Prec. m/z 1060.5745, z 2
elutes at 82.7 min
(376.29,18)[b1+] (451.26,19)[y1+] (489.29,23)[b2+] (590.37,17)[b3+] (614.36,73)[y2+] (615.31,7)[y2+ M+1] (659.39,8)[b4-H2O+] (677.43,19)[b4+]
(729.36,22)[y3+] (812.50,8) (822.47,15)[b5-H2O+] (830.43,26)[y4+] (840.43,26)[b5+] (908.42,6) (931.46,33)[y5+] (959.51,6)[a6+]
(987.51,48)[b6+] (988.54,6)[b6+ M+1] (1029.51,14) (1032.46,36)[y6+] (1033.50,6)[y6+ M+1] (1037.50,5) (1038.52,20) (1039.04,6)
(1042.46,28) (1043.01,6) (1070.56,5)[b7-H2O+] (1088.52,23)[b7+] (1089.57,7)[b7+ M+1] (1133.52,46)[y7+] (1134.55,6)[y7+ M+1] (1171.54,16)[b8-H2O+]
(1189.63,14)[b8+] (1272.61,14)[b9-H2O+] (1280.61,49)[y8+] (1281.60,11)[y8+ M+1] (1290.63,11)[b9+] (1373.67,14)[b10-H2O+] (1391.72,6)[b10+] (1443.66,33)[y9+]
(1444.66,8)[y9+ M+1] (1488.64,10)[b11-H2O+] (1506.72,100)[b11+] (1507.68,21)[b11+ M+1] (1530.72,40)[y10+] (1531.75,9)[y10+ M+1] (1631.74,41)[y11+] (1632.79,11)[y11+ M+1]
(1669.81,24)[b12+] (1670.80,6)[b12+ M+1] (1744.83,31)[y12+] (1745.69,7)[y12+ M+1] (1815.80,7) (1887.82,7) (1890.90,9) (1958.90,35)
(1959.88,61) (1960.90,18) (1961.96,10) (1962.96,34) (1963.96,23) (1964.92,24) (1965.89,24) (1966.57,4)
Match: (tmtpro)-ALTSYFTTTTDYK(tmtpro) - 0.99
Modifications: a TMTpro tag on the N-terminus and a TMTpro tag on K13; Calculated monoisotopic mass: 2119.1334 Da; Precursor mass error: +0.5 ppm; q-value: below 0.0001; Species: Streptomyces formicae; Precursor neutral mass: 2119.134 Da; Order not shown by the fragments: none

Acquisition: This sample is of Streptomyces formicae origin. Sample details: material: whole-cell biomass; medium: SFM agar; time: 5 days growth. Enzyme used for proteolysis: trypsin. Which instrument and fragmentation? Orbitrap Eclipse and CID. Low-resolution MS/MS; allow 0.5 m/z on fragment masses.